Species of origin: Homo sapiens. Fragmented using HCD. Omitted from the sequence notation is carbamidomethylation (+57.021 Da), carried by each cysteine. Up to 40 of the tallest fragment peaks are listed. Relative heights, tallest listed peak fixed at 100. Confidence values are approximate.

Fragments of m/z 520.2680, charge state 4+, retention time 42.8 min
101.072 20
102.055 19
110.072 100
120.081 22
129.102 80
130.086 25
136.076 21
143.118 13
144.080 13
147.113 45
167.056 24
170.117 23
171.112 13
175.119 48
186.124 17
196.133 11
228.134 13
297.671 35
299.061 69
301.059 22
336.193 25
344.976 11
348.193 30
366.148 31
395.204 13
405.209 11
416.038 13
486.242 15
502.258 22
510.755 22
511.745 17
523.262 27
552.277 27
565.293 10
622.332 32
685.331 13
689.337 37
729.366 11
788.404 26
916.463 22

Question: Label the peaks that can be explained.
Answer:
101.072: immonium Q
102.055: immonium E
110.072: immonium H
120.081: immonium F
175.119: y1
395.204: b4
405.209: y3
486.242: y12+++
523.262: b5
552.277: y4
565.293: y9++
622.332: b6
689.337: y5
788.404: y6
916.463: y7

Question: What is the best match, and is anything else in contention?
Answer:
#1 TGVHQVPTENVQVHFTER	99%